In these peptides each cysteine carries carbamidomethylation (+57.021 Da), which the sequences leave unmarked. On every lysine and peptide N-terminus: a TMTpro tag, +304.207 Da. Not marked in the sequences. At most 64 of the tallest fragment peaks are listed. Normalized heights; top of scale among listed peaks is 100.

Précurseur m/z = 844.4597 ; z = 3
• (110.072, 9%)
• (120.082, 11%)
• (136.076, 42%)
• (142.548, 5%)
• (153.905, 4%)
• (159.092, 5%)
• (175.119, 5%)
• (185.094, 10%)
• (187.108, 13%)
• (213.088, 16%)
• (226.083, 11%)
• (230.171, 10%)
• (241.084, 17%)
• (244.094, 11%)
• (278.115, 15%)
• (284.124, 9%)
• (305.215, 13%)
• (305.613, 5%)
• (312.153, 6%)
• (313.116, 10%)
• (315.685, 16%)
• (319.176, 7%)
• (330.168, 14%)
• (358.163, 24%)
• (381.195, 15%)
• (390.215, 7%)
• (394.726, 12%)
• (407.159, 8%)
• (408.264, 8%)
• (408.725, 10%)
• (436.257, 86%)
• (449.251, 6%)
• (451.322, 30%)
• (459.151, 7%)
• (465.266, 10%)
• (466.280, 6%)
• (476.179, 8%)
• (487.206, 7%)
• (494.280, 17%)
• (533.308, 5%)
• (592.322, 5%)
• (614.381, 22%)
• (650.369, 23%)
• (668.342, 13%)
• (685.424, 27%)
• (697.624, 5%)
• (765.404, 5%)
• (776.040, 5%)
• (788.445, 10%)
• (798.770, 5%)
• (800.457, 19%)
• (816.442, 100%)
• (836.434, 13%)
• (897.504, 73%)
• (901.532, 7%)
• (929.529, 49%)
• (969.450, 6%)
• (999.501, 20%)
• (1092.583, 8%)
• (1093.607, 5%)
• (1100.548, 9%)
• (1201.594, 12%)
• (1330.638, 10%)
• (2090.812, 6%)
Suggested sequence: MPPWIYNESLVPDAYK
How sure: 99%
Mods: only the fixed ones; Elemental formula: C107[13C]14H181N21[15N]4O31S; Matched intensity: 64%; From protein: Synergin gamma (Synrg, Q5SV85); Position in protein: 287-302; Order not shown by the fragments: P3-W4, N7-V11
Fragment matches:
• (110.072, 9%) "n/a"
• (120.082, 11%) "n/a"
• (136.076, 42%) "immonium Y"
• (142.548, 5%) "n/a"
• (153.905, 4%) "n/a"
• (159.092, 5%) "immonium W"
• (175.119, 5%) "n/a"
• (185.094, 10%) "internal PD-CO"
• (187.108, 13%) "n/a"
• (213.088, 16%) "internal PD"
• (226.083, 11%) "internal NE-H2O"
• (230.171, 10%) "n/a"
• (241.084, 17%) "n/a"
• (244.094, 11%) "internal NE"
• (278.115, 15%) "internal YN"
• (284.124, 9%) "internal PDA"
• (305.215, 13%) "intact tag"
• (305.613, 5%) "n/a"
• (312.153, 6%) "n/a"
• (313.116, 10%) "n/a"
• (315.685, 16%) "n/a"
• (319.176, 7%) "n/a"
• (330.168, 14%) "internal ESL"
• (358.163, 24%) "n/a"
• (381.195, 15%) "internal PPW"
• (390.215, 7%) "n/a"
• (394.726, 12%) "n/a"
• (407.159, 8%) "internal YNE"
• (408.264, 8%) "a1"
• (408.725, 10%) "n/a"
• (436.257, 86%) "b1"
• (449.251, 6%) "y5++"
• (451.322, 30%) "y1"
• (459.151, 7%) "n/a"
• (465.266, 10%) "n/a"
• (466.280, 6%) "n/a"
• (476.179, 8%) "n/a"
• (487.206, 7%) "n/a"
• (494.280, 17%) "internal PPWI"
• (533.308, 5%) "b2"
• (592.322, 5%) "n/a"
• (614.381, 22%) "y2"
• (650.369, 23%) "n/a"
• (668.342, 13%) "n/a"
• (685.424, 27%) "y3"
• (697.624, 5%) "n/a"
• (765.404, 5%) "n/a"
• (776.040, 5%) "n/a"
• (788.445, 10%) "a4"
• (798.770, 5%) "n/a"
• (800.457, 19%) "y4"
• (816.442, 100%) "b4"
• (836.434, 13%) "n/a"
• (897.504, 73%) "y5"
• (901.532, 7%) "a5"
• (929.529, 49%) "b5"
• (969.450, 6%) "n/a"
• (999.501, 20%) "n/a"
• (1092.583, 8%) "b6"
• (1093.607, 5%) "n/a"
• (1100.548, 9%) "n/a"
• (1201.594, 12%) "n/a"
• (1330.638, 10%) "n/a"
• (2090.812, 6%) "n/a"

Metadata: organism=Mus musculus. Recorded for this sample: material: medial prefrontal cortex. Digestion of the proteins employed trypsin. Which instrument? Orbitrap Fusion Lumos.